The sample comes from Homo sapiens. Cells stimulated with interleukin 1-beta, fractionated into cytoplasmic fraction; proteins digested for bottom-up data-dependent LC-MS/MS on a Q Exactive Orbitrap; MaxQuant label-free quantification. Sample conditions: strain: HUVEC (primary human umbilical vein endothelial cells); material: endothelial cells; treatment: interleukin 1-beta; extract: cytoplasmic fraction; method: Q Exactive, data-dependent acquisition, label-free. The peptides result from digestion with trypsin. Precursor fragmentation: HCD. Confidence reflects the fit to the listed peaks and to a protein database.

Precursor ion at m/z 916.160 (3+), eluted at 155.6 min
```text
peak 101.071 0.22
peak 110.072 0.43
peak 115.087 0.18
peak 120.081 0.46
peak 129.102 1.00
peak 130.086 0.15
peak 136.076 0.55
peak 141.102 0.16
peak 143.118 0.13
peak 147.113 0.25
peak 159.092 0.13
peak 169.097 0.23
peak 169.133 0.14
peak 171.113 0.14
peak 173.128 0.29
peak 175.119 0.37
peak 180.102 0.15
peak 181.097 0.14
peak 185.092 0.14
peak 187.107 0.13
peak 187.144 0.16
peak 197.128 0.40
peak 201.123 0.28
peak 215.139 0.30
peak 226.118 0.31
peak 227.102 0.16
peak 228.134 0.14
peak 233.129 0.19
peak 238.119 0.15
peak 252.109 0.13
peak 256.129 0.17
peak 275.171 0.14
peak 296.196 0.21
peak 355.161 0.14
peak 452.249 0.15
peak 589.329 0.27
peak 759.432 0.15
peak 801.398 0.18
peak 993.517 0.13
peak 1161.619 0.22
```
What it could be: {"LTVSSLQESGLKVN[Deamidated]QPASFAVSLNGAK": "40%", "LTVSSLQ[Deamidated]ESGLKVNQPASFAVSLNGAK": "25%", "LTVSSLQESGLKVNQ[Deamidated]PASFAVSLNGAK": "20%"}
The fragments leave the site open.
From protein: Filamin-A (FLNA, P21333)
Fragment annotation (first sequence):
ion	m/z
y1	147.113
y3	275.171
y6	589.329
y8	759.432
y12	1161.619
b2	215.139
y1-18	129.102
y1-17	130.086
y2-17	201.123
b2-18	197.128
b3-18	296.196
a2	187.144
PAS-18 internal	238.119
PAS internal	256.129
Imm-Q	101.071
Imm-F	120.081